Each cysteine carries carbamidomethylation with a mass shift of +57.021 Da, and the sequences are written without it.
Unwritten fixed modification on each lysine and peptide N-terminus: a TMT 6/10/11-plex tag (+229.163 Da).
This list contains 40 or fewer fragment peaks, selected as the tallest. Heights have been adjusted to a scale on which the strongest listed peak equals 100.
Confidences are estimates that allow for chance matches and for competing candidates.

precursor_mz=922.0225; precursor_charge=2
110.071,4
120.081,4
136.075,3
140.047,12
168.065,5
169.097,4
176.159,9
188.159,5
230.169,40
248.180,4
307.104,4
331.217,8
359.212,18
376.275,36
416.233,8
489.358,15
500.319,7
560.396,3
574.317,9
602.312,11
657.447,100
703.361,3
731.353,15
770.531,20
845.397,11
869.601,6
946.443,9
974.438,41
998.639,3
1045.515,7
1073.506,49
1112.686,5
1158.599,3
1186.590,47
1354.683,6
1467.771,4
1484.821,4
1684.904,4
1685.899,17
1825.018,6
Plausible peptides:
1. EGWENEVIPALK 0.99
Monoisotopic mass: 1842.0293 Da
Precursor error: +0.6 ppm
Backbone bonds with an ion: 11 of 11
Annotation: 657.447: y4, 1073.506: b7, 1186.590: b8, 974.438: b6, 230.169: cleaved tag, 376.275: y1, 770.531: y5, 359.212: b1, 489.358: y2, 731.353: b4, 602.312: b3, 845.397: b5, 574.317: a3, 946.443: a6, 416.233: b2, 331.217: a1, 1045.515: a7, 869.601: y6, 1354.683: b10, 1112.686: y8, 169.097: int PA, 1467.771: b11, 1484.821: y11, 703.361: a4, 998.639: y7, 1158.599: a8, 560.396: y3

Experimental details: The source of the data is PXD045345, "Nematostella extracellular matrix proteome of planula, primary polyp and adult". The origin of the sample is Nematostella vectensis. Proteins were subjected to digestion with trypsin. The experiment used Q Exactive as its mass spectrometer.